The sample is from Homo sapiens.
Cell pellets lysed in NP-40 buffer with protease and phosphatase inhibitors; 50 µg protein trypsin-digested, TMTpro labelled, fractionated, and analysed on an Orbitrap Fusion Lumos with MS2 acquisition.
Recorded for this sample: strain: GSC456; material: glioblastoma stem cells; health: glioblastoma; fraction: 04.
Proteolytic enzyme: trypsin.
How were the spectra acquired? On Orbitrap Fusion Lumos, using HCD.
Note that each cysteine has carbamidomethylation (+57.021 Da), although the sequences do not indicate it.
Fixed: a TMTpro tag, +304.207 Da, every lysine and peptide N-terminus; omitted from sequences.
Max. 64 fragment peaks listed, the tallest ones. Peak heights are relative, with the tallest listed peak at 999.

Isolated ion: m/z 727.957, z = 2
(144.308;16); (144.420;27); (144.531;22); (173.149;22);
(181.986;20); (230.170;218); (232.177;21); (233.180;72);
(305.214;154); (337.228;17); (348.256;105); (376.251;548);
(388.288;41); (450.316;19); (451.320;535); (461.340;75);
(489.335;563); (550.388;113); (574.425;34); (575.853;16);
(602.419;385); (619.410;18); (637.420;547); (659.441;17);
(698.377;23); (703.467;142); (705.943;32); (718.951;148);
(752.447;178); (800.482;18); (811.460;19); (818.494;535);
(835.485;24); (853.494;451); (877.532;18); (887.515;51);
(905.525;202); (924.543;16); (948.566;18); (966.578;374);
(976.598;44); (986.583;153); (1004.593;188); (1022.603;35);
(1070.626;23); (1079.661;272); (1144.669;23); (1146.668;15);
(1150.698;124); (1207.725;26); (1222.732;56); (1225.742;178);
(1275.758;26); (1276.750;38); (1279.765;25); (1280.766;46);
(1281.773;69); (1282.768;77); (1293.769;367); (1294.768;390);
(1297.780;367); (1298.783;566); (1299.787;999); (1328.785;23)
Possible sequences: {"AIITDSVK": "99%"}
Modified residues: only the fixed ones
Elemental formula: C53[13C]14H117N11[15N]4O19
Intensity explained: 59%
Order taken from the database: none
Ion assignments: 451.320 (y1) | 550.388 (y2) | 637.420 (y3) | 752.447 (y4) | 853.494 (y5) | 966.578 (y6) | 1079.661 (y7) | 376.251 (b1) | 489.335 (b2) | 602.419 (b3) | 703.467 (b4) | 818.494 (b5) | 905.525 (b6) | 1004.593 (b7) | 619.410 (y3-H2O) | 835.485 (y5-H2O) | 948.566 (y6-H2O) | 800.482 (b5-H2O) | 887.515 (b6-H2O) | 986.583 (b7-H2O) | 348.256 (a1) | 461.340 (a2) | 574.425 (a3) | 877.532 (a6) | 976.598 (a7) | 718.951 (p-H2O²⁺) | 305.214 (tag ion)